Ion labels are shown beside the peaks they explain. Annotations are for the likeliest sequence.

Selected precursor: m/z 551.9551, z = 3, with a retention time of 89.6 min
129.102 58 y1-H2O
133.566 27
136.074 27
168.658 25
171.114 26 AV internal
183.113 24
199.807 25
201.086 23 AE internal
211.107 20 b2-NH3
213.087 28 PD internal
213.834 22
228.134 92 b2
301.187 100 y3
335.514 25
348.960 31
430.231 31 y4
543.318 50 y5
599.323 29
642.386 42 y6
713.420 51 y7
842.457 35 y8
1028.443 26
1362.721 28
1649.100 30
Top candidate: LNMVPDAAEAVIEGPK
Posterior probability: 90%
Other candidates: none in contention
Modified residues: none | Molecular formula: C72H120N18O24S | Calculated monoisotopic mass: 1652.8444 Da | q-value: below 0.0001 | Source protein: Putative dipeptidase YtjP (ytjP, O34944) | Protein positions: 215-230 | Organism: Bacillus subtilis | Stretches of unproven order: L1-N2, M3-A8, G14-K16

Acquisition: Organisms in this study: Escherichia coli and Bacillus subtilis subsp. subtilis 6051-HGW. Sample details: strain: ATCC 6051; material: cells; medium: Bacillus minimal medium with glucose; treatment: glucose-2-13C labeling; dose: 0% 13C2 glucose (natural abundance). Peptides were produced with trypsin as the protease. These are HCD spectra acquired on Q Exactive Plus.